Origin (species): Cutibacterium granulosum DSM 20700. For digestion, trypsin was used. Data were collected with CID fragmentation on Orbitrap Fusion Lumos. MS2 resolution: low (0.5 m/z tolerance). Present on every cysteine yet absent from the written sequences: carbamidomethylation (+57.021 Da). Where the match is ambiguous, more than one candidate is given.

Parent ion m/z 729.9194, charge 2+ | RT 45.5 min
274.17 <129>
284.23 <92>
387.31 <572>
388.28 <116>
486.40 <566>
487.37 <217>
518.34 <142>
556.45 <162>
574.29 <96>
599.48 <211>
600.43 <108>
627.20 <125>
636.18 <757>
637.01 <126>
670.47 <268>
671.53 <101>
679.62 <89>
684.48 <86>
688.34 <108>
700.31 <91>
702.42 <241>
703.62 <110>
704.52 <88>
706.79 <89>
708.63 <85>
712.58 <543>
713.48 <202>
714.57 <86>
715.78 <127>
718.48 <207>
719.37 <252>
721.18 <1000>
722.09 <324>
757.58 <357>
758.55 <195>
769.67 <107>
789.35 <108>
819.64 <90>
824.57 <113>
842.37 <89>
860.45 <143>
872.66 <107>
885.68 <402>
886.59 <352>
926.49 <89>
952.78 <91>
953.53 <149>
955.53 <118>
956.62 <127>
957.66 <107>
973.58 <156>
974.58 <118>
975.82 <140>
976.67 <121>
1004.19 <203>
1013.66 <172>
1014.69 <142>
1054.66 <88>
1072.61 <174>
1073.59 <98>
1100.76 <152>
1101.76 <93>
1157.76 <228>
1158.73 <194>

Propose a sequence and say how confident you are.
TSLGSQQSAIVLVR
Assignment confidence: 0.99

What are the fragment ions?
387.31 [y3]; 486.40 [y4]; 599.48 [y5]; 670.47 [y6]; 757.58 [y7]; 885.68 [y8]; 1013.66 [y9]; 1100.76 [y10]; 1157.76 [y11]; 636.18 [y12++]; 679.62 [y13++]; 574.29 [b6]; 702.42 [b7]; 789.35 [b8]; 860.45 [b9]; 973.58 [b10]; 1072.61 [b11]; 284.23 [b3-H2O]; 684.48 [b7-H2O]; 842.37 [b9-H2O]; 955.53 [b10-H2O]; 1054.66 [b11-H2O]; 274.17 [y2 or a3]; 721.18 [prec-H2O++]; 388.28 [y3 iso1]; 487.37 [y4 iso1]; 600.43 [y5 iso1]; 671.53 [y6 iso1]; 758.55 [y7 iso1]; 974.58 [b10 iso1]; 1014.69 [y9 iso1]; 1073.59 [b11 iso1]; 1101.76 [y10 iso1]; 1158.73 [y11 iso1]

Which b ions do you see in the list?
b6, b7, b8, b9, b10 and b11.

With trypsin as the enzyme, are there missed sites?
Count: 0.